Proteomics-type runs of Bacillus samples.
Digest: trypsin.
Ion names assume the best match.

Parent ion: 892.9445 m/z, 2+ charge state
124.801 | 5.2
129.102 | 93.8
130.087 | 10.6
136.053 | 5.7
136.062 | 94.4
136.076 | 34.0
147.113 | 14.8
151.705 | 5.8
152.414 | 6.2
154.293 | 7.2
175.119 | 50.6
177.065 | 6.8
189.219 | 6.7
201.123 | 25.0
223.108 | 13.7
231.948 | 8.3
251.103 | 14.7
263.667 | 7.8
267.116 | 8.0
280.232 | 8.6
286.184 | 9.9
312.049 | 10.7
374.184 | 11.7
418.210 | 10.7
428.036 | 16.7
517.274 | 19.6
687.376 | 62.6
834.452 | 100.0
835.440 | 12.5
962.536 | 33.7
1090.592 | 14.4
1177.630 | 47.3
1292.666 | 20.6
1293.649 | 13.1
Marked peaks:
175.119  y1 +R
418.210  y3 +NE
517.274  y4 +V
687.376  y6 +AV
834.452  y7 +F
962.536  y8 +K
1090.592  y10 +GA
1177.630  y11 +S
1292.666  y12 +D
251.103  b2 +YS
223.108  a2
201.123  internal-SL
136.076  imm Y
Proposed sequence: YSLEDSGAKFAVVNER
P(correct): 0.99
Intensity explained: 55%
Bonds covered: 10 of 15
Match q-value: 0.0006
Residues whose order the peaks leave open: Y1-S2, L3-E4, G7-A8, A11-V12, N14-E15